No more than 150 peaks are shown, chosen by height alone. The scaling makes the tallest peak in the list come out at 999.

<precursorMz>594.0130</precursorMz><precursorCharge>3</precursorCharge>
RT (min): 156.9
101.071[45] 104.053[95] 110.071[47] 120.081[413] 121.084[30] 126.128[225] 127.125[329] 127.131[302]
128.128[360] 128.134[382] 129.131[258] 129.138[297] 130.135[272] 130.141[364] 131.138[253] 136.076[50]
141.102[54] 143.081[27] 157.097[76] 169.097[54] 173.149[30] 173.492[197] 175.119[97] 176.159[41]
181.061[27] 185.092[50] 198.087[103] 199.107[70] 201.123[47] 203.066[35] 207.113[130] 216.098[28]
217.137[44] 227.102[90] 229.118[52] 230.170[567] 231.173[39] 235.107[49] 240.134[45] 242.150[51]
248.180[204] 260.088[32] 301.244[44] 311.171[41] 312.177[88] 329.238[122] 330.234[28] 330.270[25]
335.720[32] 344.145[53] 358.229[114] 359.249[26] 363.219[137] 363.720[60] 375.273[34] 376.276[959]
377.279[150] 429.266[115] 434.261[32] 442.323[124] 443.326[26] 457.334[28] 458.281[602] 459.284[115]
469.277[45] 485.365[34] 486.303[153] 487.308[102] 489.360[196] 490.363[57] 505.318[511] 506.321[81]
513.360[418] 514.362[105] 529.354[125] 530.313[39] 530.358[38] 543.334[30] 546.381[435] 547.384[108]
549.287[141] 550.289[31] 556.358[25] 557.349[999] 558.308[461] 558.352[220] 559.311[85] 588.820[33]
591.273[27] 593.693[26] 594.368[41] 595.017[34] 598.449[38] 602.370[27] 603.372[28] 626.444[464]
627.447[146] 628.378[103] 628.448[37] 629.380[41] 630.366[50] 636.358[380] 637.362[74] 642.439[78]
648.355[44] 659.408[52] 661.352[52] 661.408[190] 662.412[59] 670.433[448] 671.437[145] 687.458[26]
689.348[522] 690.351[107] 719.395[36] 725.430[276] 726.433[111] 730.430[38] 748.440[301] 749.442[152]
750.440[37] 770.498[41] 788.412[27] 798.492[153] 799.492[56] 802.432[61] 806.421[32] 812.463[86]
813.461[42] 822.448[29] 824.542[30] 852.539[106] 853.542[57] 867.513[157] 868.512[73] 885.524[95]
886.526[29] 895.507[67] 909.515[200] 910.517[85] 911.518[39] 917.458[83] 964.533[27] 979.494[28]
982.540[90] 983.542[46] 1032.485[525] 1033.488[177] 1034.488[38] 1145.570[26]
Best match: (tmt)-K(succ)VLQSFSDGLK(tmt), 90%
Modifications: a TMT 6/10/11-plex tag on the N-terminus, succinylation on K1 and a TMT 6/10/11-plex tag on K11
Formula: C75[13C]8H136N16[15N]2O24
Calculated mass: 1779.0184 Da
Share of listed intensity explained: 53%
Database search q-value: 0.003
Precursor neutral mass: 1779.017 Da
What each peak is: [(101.071, "Imm-Q"), (120.081, "Imm-F"), (121.084, "Imm-F M+1"), (126.128, "reporter"), (127.125, "reporter"), (127.131, "reporter"), (128.128, "reporter"), (128.134, "reporter"), (129.131, "reporter"), (129.138, "reporter"), (130.135, "reporter"), (130.141, "reporter"), (131.138, "reporter"), (230.170, "tag ion"), (231.173, "tag ion M+1"), (260.088, "internal-SDG"), (335.720, "b3++"), (359.249, "y1-NH3"), (376.276, "y1"), (377.279, "y1 M+1"), (434.261, "b5-H2O++"), (458.281, "b1"), (459.284, "b1 M+1"), (489.360, "y2"), (490.363, "y2 M+1"), (529.354, "a2"), (530.358, "a2 M+1"), (546.381, "y3"), (547.384, "y3 M+1"), (557.349, "b2"), (558.352, "b2 M+1"), (642.439, "a3"), (661.408, "y4"), (662.412, "y4 M+1"), (670.433, "b3"), (671.437, "b3 M+1"), (730.430, "y5-H2O"), (748.440, "y5"), (749.442, "y5 M+1"), (750.440, "y5 M+2"), (770.498, "a4"), (798.492, "b4"), (799.492, "b4 M+1"), (867.513, "b5-H2O"), (868.512, "b5-H2O M+1"), (885.524, "b5"), (886.526, "b5 M+1"), (895.507, "y6"), (964.533, "y7-H2O"), (982.540, "y7"), (983.542, "y7 M+1")]

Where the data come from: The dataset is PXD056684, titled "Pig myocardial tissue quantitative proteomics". The material is from Sus scrofa domesticus. Sample details: strain: Large White; material: myocardial tissue. Peptides were produced with trypsin as the protease. Note that the data were acquired on Orbitrap Fusion with HCD fragmentation.